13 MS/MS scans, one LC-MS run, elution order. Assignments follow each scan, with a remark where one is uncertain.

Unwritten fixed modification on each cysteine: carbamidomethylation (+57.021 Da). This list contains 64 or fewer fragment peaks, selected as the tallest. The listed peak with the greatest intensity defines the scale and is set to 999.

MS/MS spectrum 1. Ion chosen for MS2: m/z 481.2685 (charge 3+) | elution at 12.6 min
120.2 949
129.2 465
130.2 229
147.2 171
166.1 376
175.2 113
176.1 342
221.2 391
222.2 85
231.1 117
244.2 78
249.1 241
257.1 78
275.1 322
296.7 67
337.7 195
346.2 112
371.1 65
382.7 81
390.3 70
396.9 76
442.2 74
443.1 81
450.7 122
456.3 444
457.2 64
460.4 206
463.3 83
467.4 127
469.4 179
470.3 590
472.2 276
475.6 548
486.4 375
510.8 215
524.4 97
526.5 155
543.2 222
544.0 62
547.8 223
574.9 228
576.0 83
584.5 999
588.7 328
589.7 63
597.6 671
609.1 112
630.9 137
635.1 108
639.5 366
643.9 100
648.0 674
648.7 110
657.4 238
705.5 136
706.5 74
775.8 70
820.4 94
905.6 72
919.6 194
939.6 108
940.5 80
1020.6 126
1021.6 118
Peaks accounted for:
120.2	Imm-F
129.2	y1-H2O
147.2	y1
221.2	a2
231.1	b2-H2O
249.1	b2
257.1	y2-H2O
275.1	y2
390.3	y3
470.3	b8²⁺
475.6	parent-H2O³⁺
547.8	y9²⁺
584.5	b10²⁺
597.6	y10²⁺
648.0	y11²⁺
648.7	b11²⁺
705.5	b6
706.5	b6 M+1
939.6	b8
940.5	b8 M+1
Candidates:
* FTVNRSPHIDKK | high

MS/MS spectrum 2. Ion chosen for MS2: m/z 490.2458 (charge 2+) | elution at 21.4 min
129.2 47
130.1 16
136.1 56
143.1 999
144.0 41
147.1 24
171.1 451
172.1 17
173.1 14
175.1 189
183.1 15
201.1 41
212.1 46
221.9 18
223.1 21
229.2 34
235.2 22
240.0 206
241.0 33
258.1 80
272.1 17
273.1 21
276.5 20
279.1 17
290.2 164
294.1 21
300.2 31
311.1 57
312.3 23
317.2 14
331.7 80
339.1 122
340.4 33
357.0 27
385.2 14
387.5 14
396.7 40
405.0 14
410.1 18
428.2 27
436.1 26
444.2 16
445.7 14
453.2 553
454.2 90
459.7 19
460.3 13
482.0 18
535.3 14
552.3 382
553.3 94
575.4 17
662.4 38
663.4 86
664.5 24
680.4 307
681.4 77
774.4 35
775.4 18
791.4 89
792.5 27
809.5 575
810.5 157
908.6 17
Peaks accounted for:
136.1	Imm-Y
143.1	a2
171.1	b2
175.1	y1
273.1	y2-NH3
290.2	y2
300.2	b3
331.7	y5-H2O²⁺
428.2	b4
436.1	y3-NH3
453.2	y3
454.2	y3 M+1
552.3	y4
553.3	y4 M+1
663.4	y5-NH3
664.5	y5-NH3 M+1
680.4	y5
681.4	y5 M+1
791.4	y6-H2O
792.5	y6-H2O M+1
809.5	y6
810.5	y6 M+1
Candidates:
* AVEQVYDR | high

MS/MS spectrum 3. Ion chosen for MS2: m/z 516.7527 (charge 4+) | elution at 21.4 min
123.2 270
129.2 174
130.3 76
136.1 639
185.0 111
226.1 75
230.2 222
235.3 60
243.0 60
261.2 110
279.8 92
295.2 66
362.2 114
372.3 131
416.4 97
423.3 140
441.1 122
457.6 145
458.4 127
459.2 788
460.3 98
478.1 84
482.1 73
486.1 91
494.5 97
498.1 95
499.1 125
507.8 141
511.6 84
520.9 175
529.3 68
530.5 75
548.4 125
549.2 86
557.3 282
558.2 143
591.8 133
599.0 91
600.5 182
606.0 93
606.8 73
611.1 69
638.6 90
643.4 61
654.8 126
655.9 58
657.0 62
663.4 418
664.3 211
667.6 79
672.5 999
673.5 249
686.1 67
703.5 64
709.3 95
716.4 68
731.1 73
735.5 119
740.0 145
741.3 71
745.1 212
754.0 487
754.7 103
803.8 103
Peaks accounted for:
136.1	Imm-Y
230.2	y4²⁺
261.2	y2
279.8	y5²⁺
362.2	y3
458.4	y12³⁺
459.2	y4
460.3	y4 M+1
663.4	b12-H2O²⁺
672.5	b12²⁺
703.5	y6-H2O
754.0	b13²⁺
Candidates:
* ETPAHRHNDGLDYVPTNK | fairly high

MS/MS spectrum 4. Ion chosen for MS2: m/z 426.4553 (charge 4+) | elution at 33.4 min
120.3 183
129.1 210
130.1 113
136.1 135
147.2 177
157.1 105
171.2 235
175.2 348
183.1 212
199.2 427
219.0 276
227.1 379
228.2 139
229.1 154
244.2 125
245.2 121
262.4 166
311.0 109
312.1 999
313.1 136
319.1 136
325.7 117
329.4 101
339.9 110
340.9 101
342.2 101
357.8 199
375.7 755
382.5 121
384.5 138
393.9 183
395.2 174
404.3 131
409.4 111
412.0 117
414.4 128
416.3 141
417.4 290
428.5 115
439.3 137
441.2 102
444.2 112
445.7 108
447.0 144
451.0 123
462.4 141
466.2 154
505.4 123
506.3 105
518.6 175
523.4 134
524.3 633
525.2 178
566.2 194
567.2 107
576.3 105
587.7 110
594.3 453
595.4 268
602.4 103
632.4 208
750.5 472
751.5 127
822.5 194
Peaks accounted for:
175.2	y1
183.1	b2-H2O
312.1	y2
375.7	y6²⁺
412.0	b9²⁺
524.3	y4
525.2	y4 M+1
576.3	b7-H2O
594.3	b7
750.5	y6
751.5	y6 M+1
822.5	b9
Candidates:
* SLHGAGALDMPEPDHR | high

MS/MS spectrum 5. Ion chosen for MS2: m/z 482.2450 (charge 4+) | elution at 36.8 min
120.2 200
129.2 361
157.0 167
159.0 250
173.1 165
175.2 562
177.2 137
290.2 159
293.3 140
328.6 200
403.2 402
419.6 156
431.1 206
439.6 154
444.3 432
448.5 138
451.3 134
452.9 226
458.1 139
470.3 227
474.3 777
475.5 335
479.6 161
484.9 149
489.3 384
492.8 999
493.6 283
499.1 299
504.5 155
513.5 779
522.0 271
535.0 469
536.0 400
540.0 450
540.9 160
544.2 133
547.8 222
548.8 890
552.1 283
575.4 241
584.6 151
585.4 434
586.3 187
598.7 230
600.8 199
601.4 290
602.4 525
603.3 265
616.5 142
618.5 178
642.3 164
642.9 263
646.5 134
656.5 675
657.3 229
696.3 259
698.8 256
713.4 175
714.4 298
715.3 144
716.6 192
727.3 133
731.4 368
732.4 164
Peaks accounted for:
175.2	y1
290.2	y2
403.2	y3
451.3	y8²⁺
474.3	y4
513.5	b9²⁺
548.8	b10²⁺
602.4	y5
603.3	y5 M+1
713.4	y6-H2O
714.4	y6-NH3
715.3	y6-NH3 M+1
731.4	y6
732.4	y6 M+1
Candidates:
* LKTHEEGTEAVEQALDR | high

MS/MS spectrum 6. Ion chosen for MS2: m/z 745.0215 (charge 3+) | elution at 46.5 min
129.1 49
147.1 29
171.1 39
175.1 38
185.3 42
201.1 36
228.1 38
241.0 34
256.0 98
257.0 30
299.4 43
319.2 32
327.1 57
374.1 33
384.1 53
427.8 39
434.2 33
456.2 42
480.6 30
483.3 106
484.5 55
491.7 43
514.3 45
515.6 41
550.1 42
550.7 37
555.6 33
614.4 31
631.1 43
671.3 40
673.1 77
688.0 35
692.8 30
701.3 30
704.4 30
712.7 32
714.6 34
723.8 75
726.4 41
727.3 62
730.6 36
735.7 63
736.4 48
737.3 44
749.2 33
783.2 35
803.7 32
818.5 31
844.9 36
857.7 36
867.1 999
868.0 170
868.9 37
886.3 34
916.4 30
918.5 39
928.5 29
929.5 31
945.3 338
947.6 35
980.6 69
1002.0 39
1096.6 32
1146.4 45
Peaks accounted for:
175.1	y1
256.0	b3-H2O
483.3	b6-H2O
818.5	y14²⁺
867.1	y15²⁺
945.3	y17²⁺
980.6	y18²⁺
Candidates:
* DGTAGVPLNRYAEEEGAEAQR | high

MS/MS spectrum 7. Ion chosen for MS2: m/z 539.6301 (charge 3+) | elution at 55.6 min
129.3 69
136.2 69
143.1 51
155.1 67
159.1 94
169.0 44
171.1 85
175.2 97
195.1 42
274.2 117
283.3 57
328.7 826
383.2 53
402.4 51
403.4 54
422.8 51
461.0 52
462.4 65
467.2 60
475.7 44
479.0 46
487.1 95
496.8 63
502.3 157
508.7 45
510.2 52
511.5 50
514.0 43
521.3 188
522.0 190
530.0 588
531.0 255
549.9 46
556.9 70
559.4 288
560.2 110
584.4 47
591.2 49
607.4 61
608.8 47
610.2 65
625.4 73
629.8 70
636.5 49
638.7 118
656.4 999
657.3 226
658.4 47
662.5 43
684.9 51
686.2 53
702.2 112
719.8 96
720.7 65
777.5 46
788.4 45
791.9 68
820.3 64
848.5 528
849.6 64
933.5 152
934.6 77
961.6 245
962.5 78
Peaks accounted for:
136.2	Imm-Y
175.2	y1
274.2	y2
328.7	y6²⁺
403.4	y3
502.3	y4
530.0	b10²⁺
559.4	y5
560.2	y5 M+1
607.4	b5
656.4	y6
657.3	y6 M+1
848.5	b8
849.6	b8 M+1
933.5	a9
961.6	b9
962.5	b9 M+1
Candidates:
* EYRGTLAGLPGVEVR | high

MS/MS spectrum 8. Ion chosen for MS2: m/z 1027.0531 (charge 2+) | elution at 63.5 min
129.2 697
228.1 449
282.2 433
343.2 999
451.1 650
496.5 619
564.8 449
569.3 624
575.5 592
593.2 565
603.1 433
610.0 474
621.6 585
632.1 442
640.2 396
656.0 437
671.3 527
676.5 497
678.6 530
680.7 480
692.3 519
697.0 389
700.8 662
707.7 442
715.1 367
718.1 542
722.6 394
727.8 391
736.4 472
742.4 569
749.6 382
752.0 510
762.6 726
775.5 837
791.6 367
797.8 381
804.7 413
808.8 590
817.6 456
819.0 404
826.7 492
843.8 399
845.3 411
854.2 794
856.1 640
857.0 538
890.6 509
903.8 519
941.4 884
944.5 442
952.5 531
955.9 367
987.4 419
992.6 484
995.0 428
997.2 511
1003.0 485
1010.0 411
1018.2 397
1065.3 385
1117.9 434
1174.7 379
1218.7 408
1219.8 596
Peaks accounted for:
228.1	y2-H2O
343.2	y3
451.1	b4
569.3	y5
610.0	y11²⁺
640.2	y6
1018.2	parent-H2O²⁺
1218.7	y11
Candidates:
* ATYDVALTPTHDQALIPVK | fairly high

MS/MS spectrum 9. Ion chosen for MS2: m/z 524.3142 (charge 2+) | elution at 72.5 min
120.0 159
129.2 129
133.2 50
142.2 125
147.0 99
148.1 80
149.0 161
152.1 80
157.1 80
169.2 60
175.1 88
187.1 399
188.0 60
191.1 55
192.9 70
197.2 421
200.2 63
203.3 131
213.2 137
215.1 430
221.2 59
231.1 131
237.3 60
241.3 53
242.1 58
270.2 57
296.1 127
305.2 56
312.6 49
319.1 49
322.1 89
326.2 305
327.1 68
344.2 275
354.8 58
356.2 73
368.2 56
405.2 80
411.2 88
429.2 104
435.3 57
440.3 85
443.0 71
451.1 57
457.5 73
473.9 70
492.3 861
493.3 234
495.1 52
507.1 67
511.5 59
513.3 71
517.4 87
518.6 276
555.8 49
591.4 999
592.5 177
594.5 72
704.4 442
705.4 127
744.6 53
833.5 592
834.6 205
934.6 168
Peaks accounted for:
120.0	Imm-F
157.1	y1-H2O
175.1	y1
187.1	a2
197.2	b2-H2O
215.1	b2
305.2	y2-NH3
322.1	y2
326.2	b3-H2O
344.2	b3
429.2	a4
435.3	y3
492.3	y4
493.3	y4 M+1
591.4	y5
592.5	y5 M+1
704.4	y6
705.4	y6 M+1
833.5	y7
834.6	y7 M+1
934.6	y8
Candidates:
* LTEIVGLFR | high

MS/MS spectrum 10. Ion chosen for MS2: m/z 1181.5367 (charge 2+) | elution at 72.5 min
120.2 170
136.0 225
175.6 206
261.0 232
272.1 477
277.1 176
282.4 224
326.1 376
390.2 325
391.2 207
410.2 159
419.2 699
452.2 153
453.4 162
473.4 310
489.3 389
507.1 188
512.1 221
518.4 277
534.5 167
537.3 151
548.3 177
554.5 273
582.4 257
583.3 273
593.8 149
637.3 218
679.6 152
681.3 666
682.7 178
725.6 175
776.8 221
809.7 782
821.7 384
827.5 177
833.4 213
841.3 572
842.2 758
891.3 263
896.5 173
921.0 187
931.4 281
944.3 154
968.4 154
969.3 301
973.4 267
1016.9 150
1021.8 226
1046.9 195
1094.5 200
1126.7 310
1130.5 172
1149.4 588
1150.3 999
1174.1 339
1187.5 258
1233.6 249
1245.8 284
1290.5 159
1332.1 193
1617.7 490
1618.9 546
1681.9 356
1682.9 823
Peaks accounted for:
120.2	Imm-F
136.0	Imm-Y
272.1	b3
419.2	y3 or b4
548.3	y4
582.4	b5
681.3	b6
841.3	y13²⁺
973.4	y7
1094.5	b18²⁺
1130.5	b10
1681.9	y13
Candidates:
* TGLFYVPTNHVCM(+15.99)DYEPFR | fairly high

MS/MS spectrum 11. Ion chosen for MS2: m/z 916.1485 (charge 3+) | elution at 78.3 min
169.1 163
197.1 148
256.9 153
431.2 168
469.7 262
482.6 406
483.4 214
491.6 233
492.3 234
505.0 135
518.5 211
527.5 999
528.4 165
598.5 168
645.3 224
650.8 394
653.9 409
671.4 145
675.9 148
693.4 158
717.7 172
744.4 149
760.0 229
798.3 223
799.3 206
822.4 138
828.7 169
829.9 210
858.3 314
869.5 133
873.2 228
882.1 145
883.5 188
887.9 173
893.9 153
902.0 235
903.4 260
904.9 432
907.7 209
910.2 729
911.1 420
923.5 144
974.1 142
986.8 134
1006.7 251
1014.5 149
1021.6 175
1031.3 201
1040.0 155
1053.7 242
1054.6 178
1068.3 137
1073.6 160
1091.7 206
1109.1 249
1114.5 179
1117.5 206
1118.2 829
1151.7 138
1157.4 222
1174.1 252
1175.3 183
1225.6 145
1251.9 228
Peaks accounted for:
527.5	b11²⁺
650.8	y12²⁺
671.4	b7
798.3	y15²⁺
828.7	b17-H2O²⁺
869.5	b9
902.0	b18²⁺
910.2	parent-H2O³⁺
1006.7	b21-H2O²⁺
1053.7	b11
1054.6	b11 M+1
1073.6	y10
1251.9	b13
Candidates:
* RLDASGAPTIAVVPVPEEGLGEAINDR | fairly high

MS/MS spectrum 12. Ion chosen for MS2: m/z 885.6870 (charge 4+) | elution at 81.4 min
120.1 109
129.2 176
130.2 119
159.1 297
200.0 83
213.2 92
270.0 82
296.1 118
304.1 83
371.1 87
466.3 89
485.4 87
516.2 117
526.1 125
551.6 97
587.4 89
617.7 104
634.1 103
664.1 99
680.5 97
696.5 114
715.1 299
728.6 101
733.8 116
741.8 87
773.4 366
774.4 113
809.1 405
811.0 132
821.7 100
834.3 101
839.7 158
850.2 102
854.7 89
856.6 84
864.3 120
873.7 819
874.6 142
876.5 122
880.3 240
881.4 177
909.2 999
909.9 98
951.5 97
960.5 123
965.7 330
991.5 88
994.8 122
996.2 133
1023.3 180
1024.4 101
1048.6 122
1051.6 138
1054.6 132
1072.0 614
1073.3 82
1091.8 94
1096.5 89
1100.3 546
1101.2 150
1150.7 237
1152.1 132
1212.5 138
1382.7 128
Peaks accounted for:
120.1	Imm-F
159.1	Imm-W
200.0	a2
587.4	y11²⁺
680.5	y12²⁺
733.8	y21³⁺
773.4	y14²⁺
809.1	y15²⁺
873.7	y16²⁺
909.2	y17²⁺
965.7	y18²⁺
1023.3	y19²⁺
1054.6	b10
1100.3	y21²⁺
1150.7	y22²⁺
1382.7	b26-H2O²⁺
Candidates:
* KVTTLGYGSFWTGPDLAEAGEWGSDREAAQLAR | fairly high

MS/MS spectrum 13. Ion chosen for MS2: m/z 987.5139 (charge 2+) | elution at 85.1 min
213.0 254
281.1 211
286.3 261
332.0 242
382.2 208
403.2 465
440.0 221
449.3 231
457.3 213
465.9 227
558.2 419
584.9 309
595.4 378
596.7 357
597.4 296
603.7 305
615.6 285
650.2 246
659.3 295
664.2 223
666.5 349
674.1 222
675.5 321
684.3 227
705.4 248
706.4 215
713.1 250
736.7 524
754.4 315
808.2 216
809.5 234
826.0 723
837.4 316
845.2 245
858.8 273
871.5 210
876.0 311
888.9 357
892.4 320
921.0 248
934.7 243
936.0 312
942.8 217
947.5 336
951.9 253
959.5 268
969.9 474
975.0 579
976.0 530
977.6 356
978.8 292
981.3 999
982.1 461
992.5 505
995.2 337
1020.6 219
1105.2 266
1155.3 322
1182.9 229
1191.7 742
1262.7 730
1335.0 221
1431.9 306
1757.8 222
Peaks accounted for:
286.3	y2-NH3
595.4	b6-H2O
596.7	y10²⁺
675.5	y5
684.3	a7
1191.7	y10
1262.7	y11
Candidates:
* GPDTIEVAGCVLSVLCKR | low
* RMREAVQSGLTAEAAVER | very low
More than one peptide fits the precursor and some of the fragments.

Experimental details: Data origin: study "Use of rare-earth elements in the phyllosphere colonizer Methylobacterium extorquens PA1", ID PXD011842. The sample comes from Methylorubrum extorquens PA1. Sample details: strain: PA1; material: bacterial cells; setting: in planta (Arabidopsis thaliana phyllosphere). The proteins were cleaved with trypsin. Tandem mass spectra were obtained on Orbitrap Fusion by means of HCD fragmentation. Fragment tolerance: 0.5 m/z.